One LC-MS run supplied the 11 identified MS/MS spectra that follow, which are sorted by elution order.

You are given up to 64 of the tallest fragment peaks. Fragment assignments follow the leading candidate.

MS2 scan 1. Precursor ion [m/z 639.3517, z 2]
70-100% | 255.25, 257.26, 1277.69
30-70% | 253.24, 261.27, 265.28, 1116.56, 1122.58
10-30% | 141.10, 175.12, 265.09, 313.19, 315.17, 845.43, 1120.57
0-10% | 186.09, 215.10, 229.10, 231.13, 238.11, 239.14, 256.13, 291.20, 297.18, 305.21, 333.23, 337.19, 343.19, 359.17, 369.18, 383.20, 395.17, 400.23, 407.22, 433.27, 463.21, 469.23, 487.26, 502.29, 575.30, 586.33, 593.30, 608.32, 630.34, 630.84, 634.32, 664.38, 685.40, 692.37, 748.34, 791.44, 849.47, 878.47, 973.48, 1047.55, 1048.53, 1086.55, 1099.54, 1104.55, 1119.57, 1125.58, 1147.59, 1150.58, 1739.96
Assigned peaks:
- 175.12: y1 +R
- 400.23: y4 +PAG
- 487.26: y5 +S
- 586.33: y6 +V
- 685.40: y7 +V
- 845.43: y8 +C(cam)
- 433.27: b1 +(tmtpro)-Q
- 593.30: b2 +C(cam)
- 692.37: b3 +V
- 791.44: b4 +V
- 878.47: b5 +S
- 383.20: y4-NH3
- 575.30: b2-H2O
- 1086.55: b8-NH3
- 664.38: a3
- 630.34: p-H2O(2+)
- 630.84: p-NH3(2+)
- 1277.69: p
Leading candidate: (tmtpro)-QC(cam)VVSPAGR (90%)

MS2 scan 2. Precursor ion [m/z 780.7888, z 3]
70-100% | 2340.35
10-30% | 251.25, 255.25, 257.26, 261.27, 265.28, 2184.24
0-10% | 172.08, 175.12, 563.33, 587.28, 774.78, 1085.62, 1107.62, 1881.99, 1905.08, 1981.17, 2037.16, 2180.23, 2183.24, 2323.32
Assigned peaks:
- 587.28: y5
- 1905.08: y11
- 563.33: b4(2+)
- 774.78: p-H2O(3+)
- 2340.35: p
Leading candidate: (tmtpro)-MK(tmtpro)QEPVK(tmtpro)PEEGR (90%)

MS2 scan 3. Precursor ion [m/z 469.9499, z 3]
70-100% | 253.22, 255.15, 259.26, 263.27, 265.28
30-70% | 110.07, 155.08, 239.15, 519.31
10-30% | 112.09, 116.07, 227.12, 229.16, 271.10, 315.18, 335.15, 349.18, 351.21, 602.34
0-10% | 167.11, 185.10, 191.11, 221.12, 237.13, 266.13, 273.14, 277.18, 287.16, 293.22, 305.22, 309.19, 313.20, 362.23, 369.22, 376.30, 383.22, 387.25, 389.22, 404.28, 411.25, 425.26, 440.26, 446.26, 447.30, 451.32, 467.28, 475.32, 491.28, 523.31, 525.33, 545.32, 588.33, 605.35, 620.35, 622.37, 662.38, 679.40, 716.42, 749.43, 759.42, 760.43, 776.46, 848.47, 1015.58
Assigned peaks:
- 525.33: y4
- 622.37: y5 +P
- 679.40: y6 +G
- 776.46: y7 +P
- 404.28: b1 +(tmtpro)-V
- 519.31: b2 +D
- 411.25: y3-NH3
- 605.35: y5-NH3
- 662.38: y6-NH3
- 759.42: y7-NH3
- 376.30: a1
- 112.09: Imm-R-NH3
- 305.22: cleaved tag
Leading candidate: (tmtpro)-VDIPGPPPRR (90%)

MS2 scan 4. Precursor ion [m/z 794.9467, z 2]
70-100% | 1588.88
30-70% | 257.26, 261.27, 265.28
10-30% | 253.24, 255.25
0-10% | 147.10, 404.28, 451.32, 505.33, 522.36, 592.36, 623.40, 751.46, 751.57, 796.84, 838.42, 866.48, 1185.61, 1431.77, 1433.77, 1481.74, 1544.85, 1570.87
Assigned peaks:
- 451.32: y1 +K(tmtpro)
- 522.36: y2 +A
- 623.40: y3 +T
- 751.46: y4 +Q
- 866.48: y5 +D
- 1185.61: y8 +TSM
- 404.28: b1 +(tmtpro)-V
- 505.33: b2 +T
- 592.36: b3 +S
- 838.42: b5 +MD
- 1588.88: p
Leading candidate: (tmtpro)-VTSMDQTAK(tmtpro) (90%)

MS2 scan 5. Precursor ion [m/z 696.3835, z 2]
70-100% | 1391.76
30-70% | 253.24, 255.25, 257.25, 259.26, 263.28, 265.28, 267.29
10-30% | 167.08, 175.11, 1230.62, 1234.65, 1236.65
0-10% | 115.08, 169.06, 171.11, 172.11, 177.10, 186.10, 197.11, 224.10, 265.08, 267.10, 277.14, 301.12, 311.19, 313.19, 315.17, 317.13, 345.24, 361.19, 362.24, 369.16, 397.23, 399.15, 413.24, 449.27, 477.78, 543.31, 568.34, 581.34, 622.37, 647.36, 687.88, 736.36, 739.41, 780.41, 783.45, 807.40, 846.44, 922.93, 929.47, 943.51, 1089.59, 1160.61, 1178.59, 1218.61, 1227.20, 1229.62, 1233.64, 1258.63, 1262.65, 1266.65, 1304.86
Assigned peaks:
- 846.44: y7
- 943.51: y8 +P
- 362.24: b1 +(tmtpro)-G
- 449.27: b2 +S
- 647.36: b4 +PT
- 807.40: b5 +C(cam)
- 568.34: y5-NH3
- 687.88: p-NH3(2+)
- 1391.76: p
Leading candidate: (tmtpro)-GSPTC(cam)PSLLR (90%)

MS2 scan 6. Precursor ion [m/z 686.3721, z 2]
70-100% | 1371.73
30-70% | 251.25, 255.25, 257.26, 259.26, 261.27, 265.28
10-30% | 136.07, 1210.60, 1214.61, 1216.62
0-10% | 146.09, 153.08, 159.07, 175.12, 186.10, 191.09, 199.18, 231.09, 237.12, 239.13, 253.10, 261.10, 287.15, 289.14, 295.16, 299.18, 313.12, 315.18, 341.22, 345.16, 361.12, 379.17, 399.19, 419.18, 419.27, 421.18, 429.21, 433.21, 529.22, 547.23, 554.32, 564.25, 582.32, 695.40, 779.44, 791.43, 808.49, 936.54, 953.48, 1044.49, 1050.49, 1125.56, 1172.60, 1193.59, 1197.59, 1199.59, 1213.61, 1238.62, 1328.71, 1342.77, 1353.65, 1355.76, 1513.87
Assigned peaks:
- 175.12: y1 +R
- 564.25: y4 +QC(cam)T
- 953.48: y7 +YLL
- 582.32: b2 +(tmtpro)-NY
- 695.40: b3 +L
- 808.49: b4 +L
- 936.54: b5 +Q
- 554.32: a2
- 1371.73: p
- 136.07: Imm-Y
Leading candidate: (tmtpro)-NYLLQC(cam)TR (90%)

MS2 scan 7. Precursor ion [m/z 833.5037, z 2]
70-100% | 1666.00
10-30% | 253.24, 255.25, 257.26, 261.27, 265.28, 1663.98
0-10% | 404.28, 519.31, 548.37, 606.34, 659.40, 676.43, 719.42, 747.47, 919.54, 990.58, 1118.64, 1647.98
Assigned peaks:
- 548.37: y2 +PK(tmtpro)
- 676.43: y3 +Q
- 747.47: y4 +A
- 404.28: b1 +(tmtpro)-V
- 519.31: b2 +D
- 606.34: b3 +S
- 719.42: b4 +L
- 919.54: b6 +LS
- 990.58: b7 +A
- 1118.64: b8 +Q
- 659.40: y3-NH3
- 1666.00: p
Leading candidate: (tmtpro)-VDSLLSAQPK(tmtpro) (90%)

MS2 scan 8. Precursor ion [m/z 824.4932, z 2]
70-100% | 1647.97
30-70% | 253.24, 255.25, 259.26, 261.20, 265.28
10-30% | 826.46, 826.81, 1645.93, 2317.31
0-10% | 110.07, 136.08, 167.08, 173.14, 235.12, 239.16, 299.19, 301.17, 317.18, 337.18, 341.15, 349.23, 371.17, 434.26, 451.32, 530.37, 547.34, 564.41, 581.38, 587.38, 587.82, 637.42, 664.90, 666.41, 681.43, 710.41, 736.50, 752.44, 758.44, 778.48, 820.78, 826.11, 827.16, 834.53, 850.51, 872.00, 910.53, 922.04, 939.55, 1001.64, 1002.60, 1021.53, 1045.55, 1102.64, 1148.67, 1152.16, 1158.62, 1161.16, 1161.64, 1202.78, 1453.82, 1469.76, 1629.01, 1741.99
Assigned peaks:
- 451.32: y1 +K(tmtpro)
- 564.41: y2 +L
- 434.26: b1 +(tmtpro)-E
- 547.34: b2 +L
- 710.41: b3 +Y
- 910.53: b5 +LS
- 136.08: Imm-Y
Leading candidate: (tmtpro)-ELYLSSSLK(tmtpro) (90%)

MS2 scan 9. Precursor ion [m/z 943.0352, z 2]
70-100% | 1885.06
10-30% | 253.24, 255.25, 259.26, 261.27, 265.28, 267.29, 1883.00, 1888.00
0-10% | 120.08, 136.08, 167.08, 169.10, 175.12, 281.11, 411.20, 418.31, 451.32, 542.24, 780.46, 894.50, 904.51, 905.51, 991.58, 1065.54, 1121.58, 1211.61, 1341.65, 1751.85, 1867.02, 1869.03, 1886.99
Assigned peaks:
- 451.32: y1 +K(tmtpro)
- 991.58: y6
- 780.46: b5
- 894.50: b6 +N
- 1885.06: p
- 120.08: Imm-F
Leading candidate: (tmtpro)-LGTGFNPNTLDK(tmtpro) (90%)

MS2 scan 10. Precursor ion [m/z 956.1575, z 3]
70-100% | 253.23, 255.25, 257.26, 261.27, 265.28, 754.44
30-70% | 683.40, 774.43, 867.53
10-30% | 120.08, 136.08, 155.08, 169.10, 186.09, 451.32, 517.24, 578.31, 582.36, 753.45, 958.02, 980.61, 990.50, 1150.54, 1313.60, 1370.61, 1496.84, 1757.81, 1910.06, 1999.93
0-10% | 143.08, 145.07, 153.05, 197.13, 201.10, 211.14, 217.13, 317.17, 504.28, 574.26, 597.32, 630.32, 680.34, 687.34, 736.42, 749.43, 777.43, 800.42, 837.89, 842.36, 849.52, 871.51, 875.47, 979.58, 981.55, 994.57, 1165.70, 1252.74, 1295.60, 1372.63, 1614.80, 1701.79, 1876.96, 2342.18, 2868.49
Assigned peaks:
- 451.32: y1 +K(tmtpro)
- 582.36: y2 +M
- 683.40: y3 +T
- 754.44: y4 +A
- 867.53: y5 +I
- 980.61: y6 +L
- 1165.70: y8 +GQ
- 1252.74: y9 +S
- 1496.84: y11 +PF
- 777.43: y12(2+) +G
- 1876.96: y14 +C(cam)Y
- 578.31: b3 +(tmtpro)-GES
- 774.43: b5 +PV
- 875.47: b6 +T
- 990.50: b7 +D
- 1150.54: b8 +C(cam)
- 1313.60: b9 +Y
- 1370.61: b10 +G
- 1701.79: b13 +PFS
- 1999.93: b16 +GQL
- 736.42: y4-H2O
- 849.52: y5-H2O
- 1295.60: b9-H2O
- 155.08: int GP
- 197.13: int PV
- 517.24: int PFSGQ
- 630.32: int PFSGQL
- 120.08: Imm-F
- 136.08: Imm-Y
Leading candidate: (tmtpro)-GESPVTDC(cam)YGPFSGQLIATMK(tmtpro) (99%)

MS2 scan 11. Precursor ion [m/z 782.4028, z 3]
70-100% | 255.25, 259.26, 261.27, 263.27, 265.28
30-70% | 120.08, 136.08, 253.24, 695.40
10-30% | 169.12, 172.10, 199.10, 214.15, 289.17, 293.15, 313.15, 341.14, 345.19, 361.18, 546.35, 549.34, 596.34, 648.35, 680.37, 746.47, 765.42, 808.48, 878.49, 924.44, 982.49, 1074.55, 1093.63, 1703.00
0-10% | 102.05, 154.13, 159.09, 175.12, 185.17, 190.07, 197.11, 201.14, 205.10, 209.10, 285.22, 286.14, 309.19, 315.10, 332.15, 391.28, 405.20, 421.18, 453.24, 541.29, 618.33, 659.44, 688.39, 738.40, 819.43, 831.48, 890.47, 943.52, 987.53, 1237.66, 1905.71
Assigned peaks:
- 175.12: y1 +R
- 648.35: y5
- 890.47: y7 +EI
- 987.53: y8 +P
- 1074.55: y9 +S
- 549.34: b2 +(tmtpro)-ML
- 680.37: b3 +M
- 924.44: b5 +ED
- 102.05: Imm-E
- 120.08: Imm-F
Leading candidate: (tmtpro)-MLMEDFSLSPEIILSC(cam)R (90%)

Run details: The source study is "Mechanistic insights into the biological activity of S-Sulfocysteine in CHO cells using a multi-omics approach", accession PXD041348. Species: Cricetulus griseus. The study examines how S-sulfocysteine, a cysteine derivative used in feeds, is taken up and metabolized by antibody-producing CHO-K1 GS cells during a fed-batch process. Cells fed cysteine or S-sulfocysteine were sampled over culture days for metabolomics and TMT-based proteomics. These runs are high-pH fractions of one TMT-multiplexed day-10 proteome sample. Conditions of this sample: run type: fraction series; strain: CHO-K1 GS; material: cells; extract: tryptic peptides, high pH reversed-phase fraction; fraction: fraction 3. For digestion, trypsin was used. Which instrument? timsTOF Pro.